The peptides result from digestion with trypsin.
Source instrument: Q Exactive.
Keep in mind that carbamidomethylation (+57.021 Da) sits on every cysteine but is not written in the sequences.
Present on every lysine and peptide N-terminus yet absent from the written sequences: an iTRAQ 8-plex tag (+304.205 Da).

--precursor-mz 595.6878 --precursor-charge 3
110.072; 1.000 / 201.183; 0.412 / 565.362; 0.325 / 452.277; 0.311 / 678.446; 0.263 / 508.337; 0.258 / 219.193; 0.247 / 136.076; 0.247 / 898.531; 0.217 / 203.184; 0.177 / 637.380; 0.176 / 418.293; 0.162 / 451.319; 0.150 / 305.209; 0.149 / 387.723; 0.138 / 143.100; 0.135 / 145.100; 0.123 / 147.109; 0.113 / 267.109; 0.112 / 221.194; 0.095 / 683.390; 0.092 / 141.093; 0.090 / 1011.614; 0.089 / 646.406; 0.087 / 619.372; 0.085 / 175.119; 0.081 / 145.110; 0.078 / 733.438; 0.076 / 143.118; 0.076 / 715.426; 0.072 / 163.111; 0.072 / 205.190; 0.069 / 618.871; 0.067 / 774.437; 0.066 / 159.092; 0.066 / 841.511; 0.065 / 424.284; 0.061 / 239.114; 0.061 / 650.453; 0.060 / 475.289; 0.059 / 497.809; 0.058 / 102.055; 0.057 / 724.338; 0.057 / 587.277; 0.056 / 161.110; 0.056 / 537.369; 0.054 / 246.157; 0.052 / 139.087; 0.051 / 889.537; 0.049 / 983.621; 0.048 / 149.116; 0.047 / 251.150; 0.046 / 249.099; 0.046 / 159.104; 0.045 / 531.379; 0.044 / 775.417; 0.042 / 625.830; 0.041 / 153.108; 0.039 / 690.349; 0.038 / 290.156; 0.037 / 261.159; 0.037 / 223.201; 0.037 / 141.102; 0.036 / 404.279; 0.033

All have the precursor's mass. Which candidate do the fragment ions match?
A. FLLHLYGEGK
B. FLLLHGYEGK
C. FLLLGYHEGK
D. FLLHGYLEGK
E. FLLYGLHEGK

E, which is FLLYGLHEGK. How many b and y ions match? 6 for A, 6 for B, 9 for C, 6 for D and 11 for E.

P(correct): 0.99
Matched peaks:
102.06  imm E
110.07  imm H
136.08  imm Y
239.11  HE-CO internal
246.16  y2-NH3²⁺
249.10  HE-H2O internal
251.15  LH internal
267.11  HE internal
305.21  tag ion
387.72  y4²⁺
424.28  a1
451.32  y1
452.28  b1
508.34  y2
537.37  a2
565.36  b2
619.37  y3-H2O
637.38  y3
650.45  a3
678.45  b3
774.44  y4
841.51  b4
898.53  b5
983.62  a6
1011.61  b6